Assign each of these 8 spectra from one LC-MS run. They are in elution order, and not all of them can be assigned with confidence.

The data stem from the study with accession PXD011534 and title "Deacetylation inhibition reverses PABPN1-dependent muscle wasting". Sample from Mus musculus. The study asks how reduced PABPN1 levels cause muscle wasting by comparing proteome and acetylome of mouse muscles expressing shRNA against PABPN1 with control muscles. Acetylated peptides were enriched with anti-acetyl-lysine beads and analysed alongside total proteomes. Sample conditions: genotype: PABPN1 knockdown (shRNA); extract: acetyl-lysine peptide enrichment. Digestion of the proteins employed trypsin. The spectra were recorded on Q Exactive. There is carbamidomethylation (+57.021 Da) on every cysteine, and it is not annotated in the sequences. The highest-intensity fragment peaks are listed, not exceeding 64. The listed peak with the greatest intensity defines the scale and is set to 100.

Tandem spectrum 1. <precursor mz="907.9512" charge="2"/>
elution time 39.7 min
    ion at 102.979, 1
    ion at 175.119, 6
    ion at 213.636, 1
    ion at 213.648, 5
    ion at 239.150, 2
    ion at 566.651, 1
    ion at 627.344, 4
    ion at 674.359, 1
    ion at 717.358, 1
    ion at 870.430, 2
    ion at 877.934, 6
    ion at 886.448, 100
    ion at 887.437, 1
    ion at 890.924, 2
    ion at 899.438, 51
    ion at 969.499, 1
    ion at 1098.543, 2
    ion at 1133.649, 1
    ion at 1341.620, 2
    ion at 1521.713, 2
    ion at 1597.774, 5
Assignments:
* 175.119 = y(1) +R
* 627.344 = b(5)
* 870.430 = b(7) +NE
* 969.499 = b(8) +V
* 1098.543 = b(9) +E
* 1341.620 = b(11) +NE
* 239.150 = b(2)-NH3
Suggested sequence: VRELENEVENEQK[+42.0106]R at M+1 [75%] / VRELENEVENEQ[+0.9840]K[+42.0106]R [15%]
A deamidated peptide is hard to tell from a heavier isotope of the unmodified one.
Protein match: Myosin-4 (Myh4, Q5SX39)
Neutral mass: 1813.888 Da (M+1 peak)

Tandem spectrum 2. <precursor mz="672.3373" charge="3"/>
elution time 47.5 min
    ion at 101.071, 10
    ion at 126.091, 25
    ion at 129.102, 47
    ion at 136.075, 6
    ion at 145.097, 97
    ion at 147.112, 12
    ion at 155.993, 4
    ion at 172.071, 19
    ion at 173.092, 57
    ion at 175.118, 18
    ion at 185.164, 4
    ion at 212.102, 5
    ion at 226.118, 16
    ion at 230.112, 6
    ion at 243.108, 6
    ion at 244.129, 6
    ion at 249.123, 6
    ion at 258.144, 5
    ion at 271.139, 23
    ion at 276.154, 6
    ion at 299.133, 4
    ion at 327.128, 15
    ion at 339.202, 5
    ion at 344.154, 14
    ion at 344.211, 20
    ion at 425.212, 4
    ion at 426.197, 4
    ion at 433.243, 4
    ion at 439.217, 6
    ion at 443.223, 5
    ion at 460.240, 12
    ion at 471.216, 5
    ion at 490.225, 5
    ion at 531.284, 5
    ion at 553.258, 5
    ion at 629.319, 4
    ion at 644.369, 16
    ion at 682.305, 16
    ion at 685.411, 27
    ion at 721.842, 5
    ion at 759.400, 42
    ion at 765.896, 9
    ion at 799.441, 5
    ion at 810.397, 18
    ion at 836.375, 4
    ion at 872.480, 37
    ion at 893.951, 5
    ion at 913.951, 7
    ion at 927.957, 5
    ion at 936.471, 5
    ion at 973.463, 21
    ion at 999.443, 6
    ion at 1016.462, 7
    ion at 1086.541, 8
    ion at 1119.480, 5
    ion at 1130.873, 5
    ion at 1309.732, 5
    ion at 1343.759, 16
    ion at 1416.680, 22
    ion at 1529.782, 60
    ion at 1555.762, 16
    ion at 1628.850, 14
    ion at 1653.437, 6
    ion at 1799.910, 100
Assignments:
* 147.112 = y(1) +K
* 276.154 = y(2) +E
* 439.217 = y(3) +Y
* 553.258 = y(4) +N
* 682.305 = y(5) +E
* 810.397 = y(6) +K
* 973.463 = y(7) +Y
* 1086.541 = y(8) +L
* 173.092 = b(2) +TA
* 230.112 = b(3) +G
* 344.154 = b(4) +N
* 443.223 = b(5) +V
* 129.102 = y(1)-H2O
* 258.144 = y(2)-H2O
* 212.102 = b(3)-H2O
* 327.128 = b(4)-NH3
* 425.212 = b(5)-H2O
* 426.197 = b(5)-NH3
* 145.097 = a(2)
* 243.108 = int. AGN
* 271.139 = int. GNV
* 126.091 = K(ac)-NH3 immonium
* 136.075 = Y immonium
Suggested sequence: TAGNVLSDK[+42.0106]LYKENYEK at M+1 [99%]
Theoretical neutral mass: 2013.0055 Da
Intensity explained: 42%
Protein match: Nebulin (Neb, A0A571BF58)
Neutral mass: 2013.990 Da (M+1 peak)

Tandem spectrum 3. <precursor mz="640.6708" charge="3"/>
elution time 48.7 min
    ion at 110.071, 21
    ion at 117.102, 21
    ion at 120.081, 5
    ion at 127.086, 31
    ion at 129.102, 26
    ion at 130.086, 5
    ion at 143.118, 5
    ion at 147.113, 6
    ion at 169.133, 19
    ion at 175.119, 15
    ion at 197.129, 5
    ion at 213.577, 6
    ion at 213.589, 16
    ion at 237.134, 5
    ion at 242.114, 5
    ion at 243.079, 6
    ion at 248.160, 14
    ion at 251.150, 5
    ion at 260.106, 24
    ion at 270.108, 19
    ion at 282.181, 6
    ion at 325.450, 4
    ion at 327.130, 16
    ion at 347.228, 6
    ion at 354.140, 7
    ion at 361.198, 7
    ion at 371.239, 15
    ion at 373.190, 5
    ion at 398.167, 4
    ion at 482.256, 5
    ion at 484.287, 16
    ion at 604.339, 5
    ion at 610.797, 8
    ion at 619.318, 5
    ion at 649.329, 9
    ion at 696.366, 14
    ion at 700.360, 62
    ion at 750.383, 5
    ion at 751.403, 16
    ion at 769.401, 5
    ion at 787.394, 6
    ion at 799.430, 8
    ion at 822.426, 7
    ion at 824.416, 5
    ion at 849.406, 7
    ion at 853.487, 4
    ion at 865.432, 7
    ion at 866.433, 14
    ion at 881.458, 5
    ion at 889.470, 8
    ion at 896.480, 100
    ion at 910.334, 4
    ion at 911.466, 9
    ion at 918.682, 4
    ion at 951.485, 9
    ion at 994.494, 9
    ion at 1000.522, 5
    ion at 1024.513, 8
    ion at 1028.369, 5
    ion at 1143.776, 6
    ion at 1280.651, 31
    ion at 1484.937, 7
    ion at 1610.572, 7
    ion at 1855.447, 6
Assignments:
* 147.113 = y(1) +K
* 248.160 = y(2) +T
* 347.228 = y(3) +V
* 484.287 = y(4) +H
* 700.360 = y(6) +SE
* 799.430 = y(7) +V
* 896.480 = y(8) +P
* 260.106 = b(2) +VC
* 373.190 = b(3) +L
* 1024.513 = b(8)
* 787.394 = b(13) 2+
* 129.102 = y(1)-H2O
* 130.086 = y(1)-NH3
* 1280.651 = y(11)-NH3
* 169.133 = int. PV-CO
* 197.129 = int. PV
* 237.134 = int. HV
* 251.150 = int. LH
* 354.140 = int. SEH
* 649.329 = int. PVSEHV
* 110.071 = H immonium
Suggested sequence: VCLLHEK[+43.0058]TPVSEHVTK [80%]
Neutral mass: 1918.991 Da

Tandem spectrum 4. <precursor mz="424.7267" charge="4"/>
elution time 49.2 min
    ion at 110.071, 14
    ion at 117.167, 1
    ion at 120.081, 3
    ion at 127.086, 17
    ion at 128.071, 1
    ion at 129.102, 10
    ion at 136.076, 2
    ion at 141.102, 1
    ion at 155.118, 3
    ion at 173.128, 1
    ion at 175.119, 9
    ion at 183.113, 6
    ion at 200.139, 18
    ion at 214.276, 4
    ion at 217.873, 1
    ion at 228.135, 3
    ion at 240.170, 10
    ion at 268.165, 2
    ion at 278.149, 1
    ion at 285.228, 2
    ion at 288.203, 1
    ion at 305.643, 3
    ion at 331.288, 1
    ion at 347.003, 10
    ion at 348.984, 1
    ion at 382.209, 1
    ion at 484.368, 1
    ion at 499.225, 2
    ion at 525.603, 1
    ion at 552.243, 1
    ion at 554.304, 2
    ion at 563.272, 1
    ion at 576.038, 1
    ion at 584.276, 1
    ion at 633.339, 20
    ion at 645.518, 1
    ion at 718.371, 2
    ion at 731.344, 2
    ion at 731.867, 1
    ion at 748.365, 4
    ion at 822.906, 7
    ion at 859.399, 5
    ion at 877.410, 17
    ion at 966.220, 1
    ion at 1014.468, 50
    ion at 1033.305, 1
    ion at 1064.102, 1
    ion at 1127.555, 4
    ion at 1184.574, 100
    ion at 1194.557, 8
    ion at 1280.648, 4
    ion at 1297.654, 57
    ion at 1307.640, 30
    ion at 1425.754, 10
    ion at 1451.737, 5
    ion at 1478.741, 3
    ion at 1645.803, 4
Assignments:
* 175.119 = y(1) +R
* 633.339 = y(5)
* 748.365 = y(6) +D
* 877.410 = y(7) +E
* 1014.468 = y(8) +H
* 1127.555 = y(9) +I
* 1184.574 = y(10) +G
* 1297.654 = y(11) +L
* 228.135 = b(2) +NL
* 731.344 = y(6)-NH3
* 859.399 = y(7)-H2O
* 499.225 = y(8)-NH3 2+
* 584.276 = y(10)-NH3 2+
* 1280.648 = y(11)-NH3
* 200.139 = a(2)
* 110.071 = H immonium
Suggested sequence: NLK[+42.0106]LGIHEDSTNRR at M+1 [98%]
Theoretical neutral mass: 1693.8860 Da
Intensity explained: 65%
Protein match: Heat shock protein HSP 90-beta (Hsp90ab1, P11499)
Neutral mass: 1694.878 Da (M+1 peak)

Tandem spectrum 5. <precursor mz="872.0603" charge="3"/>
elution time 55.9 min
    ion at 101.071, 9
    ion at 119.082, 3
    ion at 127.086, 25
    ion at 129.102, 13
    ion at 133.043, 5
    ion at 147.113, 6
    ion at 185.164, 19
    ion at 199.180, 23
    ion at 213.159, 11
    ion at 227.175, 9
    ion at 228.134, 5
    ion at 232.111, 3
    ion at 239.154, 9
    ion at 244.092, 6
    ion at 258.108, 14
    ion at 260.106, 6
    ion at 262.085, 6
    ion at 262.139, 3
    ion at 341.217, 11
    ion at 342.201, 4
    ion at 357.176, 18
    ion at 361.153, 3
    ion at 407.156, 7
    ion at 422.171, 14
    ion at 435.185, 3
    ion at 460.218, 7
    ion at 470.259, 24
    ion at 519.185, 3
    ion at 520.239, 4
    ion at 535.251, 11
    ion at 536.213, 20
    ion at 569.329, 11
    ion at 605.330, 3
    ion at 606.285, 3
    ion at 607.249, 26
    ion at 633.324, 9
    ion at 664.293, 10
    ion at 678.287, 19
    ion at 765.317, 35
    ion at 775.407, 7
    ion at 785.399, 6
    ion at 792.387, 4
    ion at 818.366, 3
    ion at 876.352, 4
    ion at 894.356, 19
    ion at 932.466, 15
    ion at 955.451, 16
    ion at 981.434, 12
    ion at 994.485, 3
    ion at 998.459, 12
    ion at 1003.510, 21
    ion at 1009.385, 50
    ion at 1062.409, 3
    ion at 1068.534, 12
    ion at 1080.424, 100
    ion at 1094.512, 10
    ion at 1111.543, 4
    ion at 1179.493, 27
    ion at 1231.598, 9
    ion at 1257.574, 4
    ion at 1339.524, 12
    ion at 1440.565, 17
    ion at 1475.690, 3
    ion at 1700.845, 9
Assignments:
* 147.113 = y(1) +K
* 262.139 = y(2) +D
* 422.171 = y(3) +C
* 536.213 = y(4) +N
* 607.249 = y(5) +A
* 678.287 = y(6) +A
* 765.317 = y(7) +S
* 894.356 = y(8) +E
* 1009.385 = y(9) +D
* 1080.424 = y(10) +A
* 1179.493 = y(11) +V
* 1339.524 = y(12) +C
* 1440.565 = y(13) +T
* 213.159 = b(2) +LV
* 341.217 = b(3) +Q
* 470.259 = b(4) +E
* 569.329 = b(5) +V
* 785.399 = b(7) +TD
* 932.466 = b(8) +F
* 1003.510 = b(9) +A
* 129.102 = y(1)-H2O
* 519.185 = y(4)-NH3
* 876.352 = y(8)-H2O
* 1062.409 = y(10)-H2O
* 185.164 = a(2)
* 228.134 = int. VQ
* 232.111 = int. CV-CO
* 258.108 = int. QE
* 260.106 = int. CV
* 262.085 = int. TC
* 357.176 = int. VQE
* 361.153 = int. TCV
* 435.185 = int. TDFA
* 101.071 = Q immonium
* 133.043 = C(cam) immonium
Suggested sequence: LVQEVTDFAK[+42.0106]TCVADESAANCDK at M+1 [99%]
Theoretical neutral mass: 2612.1734 Da
Intensity explained: 70%
Protein match: Albumin (Alb, P07724)
Neutral mass: 2613.159 Da (M+1 peak)

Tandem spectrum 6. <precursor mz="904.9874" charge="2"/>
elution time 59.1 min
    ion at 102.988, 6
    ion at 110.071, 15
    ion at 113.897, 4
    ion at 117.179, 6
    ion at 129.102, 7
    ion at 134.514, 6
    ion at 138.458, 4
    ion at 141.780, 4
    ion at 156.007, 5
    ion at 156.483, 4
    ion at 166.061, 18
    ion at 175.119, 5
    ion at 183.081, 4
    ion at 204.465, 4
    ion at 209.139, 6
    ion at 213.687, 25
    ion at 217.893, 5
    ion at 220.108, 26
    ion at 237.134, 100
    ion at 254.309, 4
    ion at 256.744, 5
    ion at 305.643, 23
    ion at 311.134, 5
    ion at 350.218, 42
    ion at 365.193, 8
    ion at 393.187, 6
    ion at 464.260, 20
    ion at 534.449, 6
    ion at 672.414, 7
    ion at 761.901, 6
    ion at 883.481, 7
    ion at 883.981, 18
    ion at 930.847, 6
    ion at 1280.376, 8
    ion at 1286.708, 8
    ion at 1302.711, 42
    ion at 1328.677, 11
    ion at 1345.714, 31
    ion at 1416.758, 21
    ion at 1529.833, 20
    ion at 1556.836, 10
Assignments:
* 175.119 = y(1) +R
* 1345.714 = y(11)
* 237.134 = b(2) +VH
* 350.218 = b(3) +I
* 464.260 = b(4) +N
* 1328.677 = y(11)-NH3
* 209.139 = a(2)
* 365.193 = int. HIN
* 110.071 = H immonium
Suggested sequence: VHINPNSLFDVQ[+0.9840]VK[+42.0106]R [30%]
Neutral mass: 1807.960 Da

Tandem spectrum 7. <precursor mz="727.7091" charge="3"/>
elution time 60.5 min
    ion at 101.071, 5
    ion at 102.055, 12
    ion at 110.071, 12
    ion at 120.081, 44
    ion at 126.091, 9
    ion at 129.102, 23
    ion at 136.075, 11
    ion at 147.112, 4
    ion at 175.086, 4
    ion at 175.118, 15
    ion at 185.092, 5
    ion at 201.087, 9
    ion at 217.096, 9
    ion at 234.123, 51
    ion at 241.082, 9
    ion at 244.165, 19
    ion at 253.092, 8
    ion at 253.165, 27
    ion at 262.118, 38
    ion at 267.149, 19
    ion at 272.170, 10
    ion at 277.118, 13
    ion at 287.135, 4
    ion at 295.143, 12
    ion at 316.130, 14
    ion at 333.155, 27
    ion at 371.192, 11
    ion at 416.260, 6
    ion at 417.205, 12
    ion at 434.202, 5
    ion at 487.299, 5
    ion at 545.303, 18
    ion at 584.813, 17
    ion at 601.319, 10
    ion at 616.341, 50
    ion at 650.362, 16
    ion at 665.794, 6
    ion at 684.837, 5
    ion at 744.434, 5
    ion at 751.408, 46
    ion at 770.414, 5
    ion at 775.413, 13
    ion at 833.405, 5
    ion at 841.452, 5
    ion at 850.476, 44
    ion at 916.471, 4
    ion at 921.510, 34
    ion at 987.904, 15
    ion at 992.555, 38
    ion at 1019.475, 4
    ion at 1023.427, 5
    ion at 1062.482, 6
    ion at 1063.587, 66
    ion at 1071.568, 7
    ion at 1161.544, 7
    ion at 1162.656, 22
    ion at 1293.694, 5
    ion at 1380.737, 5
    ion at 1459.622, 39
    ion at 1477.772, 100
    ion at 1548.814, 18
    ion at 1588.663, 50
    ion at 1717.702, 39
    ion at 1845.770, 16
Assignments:
* 175.118 = y(1) +R
* 272.170 = y(2) +P
* 487.299 = y(4) +SK
* 650.362 = y(5) +Y
* 751.408 = y(6) +T
* 850.476 = y(7) +V
* 921.510 = y(8) +A
* 992.555 = y(9) +A
* 1063.587 = y(10) +A
* 1162.656 = y(11) +V
* 1293.694 = y(12) +M
* 1380.737 = y(13) +S
* 1477.772 = y(14) +P
* 1548.814 = y(15) +A
* 262.118 = b(2) +NF
* 333.155 = b(3) +A
* 316.130 = b(3)-NH3
* 234.123 = a(2)
* 185.092 = int. PS
* 201.087 = int. AE
* 371.192 = int. AEK[+42.0106]
* 102.055 = E immonium
* 120.081 = F immonium
* 126.091 = K(ac)-NH3 immonium
* 136.075 = Y immonium
Suggested sequence: NFAEK[+42.0106]APSMVAAAVTYSKPR at M+1 [99%]
Theoretical neutral mass: 2179.1096 Da
Intensity explained: 56%
Protein match: ATP synthase F(0) complex subunit g, mitochondrial (Atp5mg, Q9CPQ8)
Neutral mass: 2180.105 Da (M+1 peak)

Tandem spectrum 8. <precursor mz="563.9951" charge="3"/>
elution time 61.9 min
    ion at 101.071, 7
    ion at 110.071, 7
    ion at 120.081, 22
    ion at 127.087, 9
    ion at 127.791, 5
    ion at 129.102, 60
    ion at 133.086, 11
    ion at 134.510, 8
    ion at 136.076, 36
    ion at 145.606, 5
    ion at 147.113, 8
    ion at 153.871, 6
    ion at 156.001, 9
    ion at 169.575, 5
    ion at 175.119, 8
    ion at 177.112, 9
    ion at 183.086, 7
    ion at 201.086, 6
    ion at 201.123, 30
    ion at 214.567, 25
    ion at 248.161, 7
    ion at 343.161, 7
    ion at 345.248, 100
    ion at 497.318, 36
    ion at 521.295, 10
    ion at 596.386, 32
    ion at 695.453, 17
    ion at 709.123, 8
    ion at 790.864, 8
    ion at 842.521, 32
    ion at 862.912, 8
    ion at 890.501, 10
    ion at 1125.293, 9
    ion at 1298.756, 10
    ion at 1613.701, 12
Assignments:
* 175.119 = y(1) +R
* 497.318 = y(4) +PKP
* 596.386 = y(5) +V
* 695.453 = y(6) +V
* 842.521 = y(7) +F
* 201.123 = b(2) +TV
* 120.081 = F immonium
* 136.076 = Y immonium
Suggested sequence: TVEALYK[+42.0106]FVVPKPR at M+1 [90%]
Theoretical neutral mass: 1687.9661 Da
Intensity explained: 36%
Protein match: Solute carrier family 25 member 3 (Slc25a3, Q8VEM8)
Neutral mass: 1688.963 Da (M+1 peak)